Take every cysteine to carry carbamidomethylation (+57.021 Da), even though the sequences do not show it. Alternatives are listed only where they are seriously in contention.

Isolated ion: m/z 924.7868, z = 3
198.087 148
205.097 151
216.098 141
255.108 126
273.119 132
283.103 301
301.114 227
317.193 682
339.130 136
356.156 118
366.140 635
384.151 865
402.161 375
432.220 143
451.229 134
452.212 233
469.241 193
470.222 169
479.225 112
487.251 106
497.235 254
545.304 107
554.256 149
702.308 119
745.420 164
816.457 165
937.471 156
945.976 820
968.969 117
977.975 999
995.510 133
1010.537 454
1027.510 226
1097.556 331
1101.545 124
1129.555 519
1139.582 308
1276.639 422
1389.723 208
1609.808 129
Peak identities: 317.193 (y3 +AAR), 432.220 (y4 +D), 545.304 (y5 +I), 745.420 (y7 +SL), 816.457 (y8 +A), 1010.537 (y10 +GH), 1139.582 (y11 +E), 1276.639 (y12 +H), 1389.723 (y13 +L), 1609.808 (y15 +GY), 977.975 (y18^2+ +PTM(+15.99)), 1027.510 (y19^2+ +V), 1129.555 (y21^2+ +GF), 301.114 (b3 +EGN), 402.161 (b4 +T), 945.976 (y18-CH4SO^2+), 968.969 (y18-H2O^2+), 995.510 (y19-CH4SO^2+), 1097.556 (y21-CH4SO^2+), 283.103 (b3-H2O), 384.151 (b4-H2O), 497.235 (b5-H2O), 554.256 (b6-H2O), 702.308 (b7-NH3), 273.119 (a3), 198.087 (internal-NT-H2O), 205.097 (internal-GF), 216.098 (internal-NT)
Proposed peptides:
1) EGNTIGFVPTM(+15.99)GYLHEGHASLIDAAR	99%
Mods: oxidation on M11 | Molecular formula: C121H186N34O39S | Theoretical neutral mass: 2771.3337 Da | Precursor error: +1.8 ppm | Explained intensity: 80% | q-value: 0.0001 | Protein match: Pantothenate synthetase (panC, C7GCJ0) | Residues: 20-45 | Precursor neutral mass: 2771.339 Da

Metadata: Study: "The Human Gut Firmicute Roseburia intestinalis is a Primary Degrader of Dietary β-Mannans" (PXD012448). The sample analysed here came from Roseburia intestinalis L1-82. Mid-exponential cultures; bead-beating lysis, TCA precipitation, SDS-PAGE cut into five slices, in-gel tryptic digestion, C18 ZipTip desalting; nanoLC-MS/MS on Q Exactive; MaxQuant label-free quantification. Enzymatic digestion was performed using trypsin. Spectra were acquired by HCD fragmentation; the instrument was Q Exactive.